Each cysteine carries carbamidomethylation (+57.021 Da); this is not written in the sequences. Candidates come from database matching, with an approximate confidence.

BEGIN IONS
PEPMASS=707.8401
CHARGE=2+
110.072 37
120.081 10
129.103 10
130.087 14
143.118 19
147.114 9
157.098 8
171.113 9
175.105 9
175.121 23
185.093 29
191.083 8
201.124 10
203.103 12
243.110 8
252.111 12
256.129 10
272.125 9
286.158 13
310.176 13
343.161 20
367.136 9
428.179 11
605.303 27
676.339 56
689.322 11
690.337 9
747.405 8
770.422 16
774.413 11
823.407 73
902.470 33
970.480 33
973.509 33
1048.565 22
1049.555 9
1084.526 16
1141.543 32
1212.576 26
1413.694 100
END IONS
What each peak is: 175.12 = y(1), 605.30 = y(5), 676.34 = y(6), 823.41 = y(7), 970.48 = y(8), 1084.53 = y(9), 1141.54 = y(10), 1212.58 = y(11), 203.10 = b(2), 185.09 = b(2)-H2O, 256.13 = b(3)-H2O, 428.18 = b(5)-NH3, 175.11 = a(2), 243.11 = int NQ, 120.08 = imm. F
Proposed peptides:
1) TTAGNFFASNQTR 99%
Mods: none | Monoisotopic mass: 1413.6637 Da | Bonds covered: 8 of 12 | Protein match: Ribosomal RNA large subunit methyltransferase M (rlmM, A0ABY3Z1N2) | Protein positions: 248-260 | Protein's organism: Streptomyces rimosus | Neutral mass: 1413.666 Da | Stretches of unproven order: S9-T12

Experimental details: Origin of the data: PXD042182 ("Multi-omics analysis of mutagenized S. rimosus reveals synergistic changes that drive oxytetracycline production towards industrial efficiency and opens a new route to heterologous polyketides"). The sample analysed here came from Streptomyces rimosus subsp. rimosus. Proteins were proteolysed with trypsin. For these measurements the instrument was Q Exactive HF. Processing: isotope clusters collapsed and converted to charge 1; other peaks left as measured.